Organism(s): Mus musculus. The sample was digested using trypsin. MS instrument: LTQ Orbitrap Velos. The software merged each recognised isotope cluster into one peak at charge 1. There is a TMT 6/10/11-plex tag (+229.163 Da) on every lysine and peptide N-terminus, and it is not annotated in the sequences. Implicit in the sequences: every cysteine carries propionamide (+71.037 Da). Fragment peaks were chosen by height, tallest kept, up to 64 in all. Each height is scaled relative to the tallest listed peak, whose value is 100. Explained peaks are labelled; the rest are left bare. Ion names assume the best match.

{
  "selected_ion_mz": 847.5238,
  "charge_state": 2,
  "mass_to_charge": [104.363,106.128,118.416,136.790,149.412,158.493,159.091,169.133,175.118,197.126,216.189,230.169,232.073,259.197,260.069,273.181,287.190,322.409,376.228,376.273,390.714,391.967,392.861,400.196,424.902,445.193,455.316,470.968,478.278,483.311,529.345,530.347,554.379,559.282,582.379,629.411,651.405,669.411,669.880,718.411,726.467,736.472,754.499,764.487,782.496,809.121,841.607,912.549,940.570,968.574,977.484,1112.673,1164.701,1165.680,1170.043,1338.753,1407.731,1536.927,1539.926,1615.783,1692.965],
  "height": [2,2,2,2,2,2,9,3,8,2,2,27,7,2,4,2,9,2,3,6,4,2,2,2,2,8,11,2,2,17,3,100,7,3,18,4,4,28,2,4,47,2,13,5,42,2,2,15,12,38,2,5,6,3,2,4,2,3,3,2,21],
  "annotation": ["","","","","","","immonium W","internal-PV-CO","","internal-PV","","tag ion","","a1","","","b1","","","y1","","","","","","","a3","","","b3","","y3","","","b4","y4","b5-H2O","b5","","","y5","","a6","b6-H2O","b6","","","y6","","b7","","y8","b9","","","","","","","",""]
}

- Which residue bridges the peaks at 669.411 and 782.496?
  Measured gap 113.085 versus residue mass 113.084: a match to leucine or isoleucine (L/I).

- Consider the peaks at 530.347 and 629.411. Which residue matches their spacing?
  A gap of 99.064 fits valine (V), residue mass 99.068.

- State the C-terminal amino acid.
  Lysine, K.

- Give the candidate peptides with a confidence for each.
  GPVVSLWPVPGK
How sure: 99%

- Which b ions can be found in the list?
  b1, b3, b4, b5, b6, b7 and b9.

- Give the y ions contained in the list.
  y1, y3, y4, y5, y6 and y8.

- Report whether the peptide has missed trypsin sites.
  No, none.

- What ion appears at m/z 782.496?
  The m/z 782.496 peak is b6, meaning the first 6 residues (GPVVSL), charge 1+.